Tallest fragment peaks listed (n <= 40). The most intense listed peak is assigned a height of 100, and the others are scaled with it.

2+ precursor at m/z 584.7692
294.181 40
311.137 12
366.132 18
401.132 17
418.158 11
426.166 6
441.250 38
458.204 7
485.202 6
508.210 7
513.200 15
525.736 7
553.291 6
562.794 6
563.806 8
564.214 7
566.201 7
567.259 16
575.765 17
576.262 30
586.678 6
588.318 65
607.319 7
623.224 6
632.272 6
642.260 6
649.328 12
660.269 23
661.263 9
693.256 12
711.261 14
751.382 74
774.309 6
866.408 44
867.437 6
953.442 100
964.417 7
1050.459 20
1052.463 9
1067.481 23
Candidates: {"TNSDYFFFK": "99%"}
Modifications: none
Chemical formula: C57H73N11O16
Mass error: +0.1 ppm
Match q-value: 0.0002
Neutral mass: 1167.524 Da
Order taken from the database: F8-K9
Ion assignments: 294.181: y2, 311.137: int. YF, 366.132: int. SDY, 401.132: b4-NH3, 418.158: b4, 426.166: int. DYF, 441.250: y3, 458.204: int. YFF, 513.200: int. SDYF, 525.736: y8-NH3^2, 575.765: parent-H2O^2, 576.262: parent-NH3^2, 588.318: y4, 711.261: b6-NH3, 751.382: y5, 866.408: y6, 953.442: y7, 1050.459: y8-NH3, 1067.481: y8

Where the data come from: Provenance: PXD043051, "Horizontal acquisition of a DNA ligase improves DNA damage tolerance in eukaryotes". Biological source: Adineta vaga. Experimental condition: material: whole animal soluble protein extract. Digestion: trypsin. The instrument used was timsTOF Pro.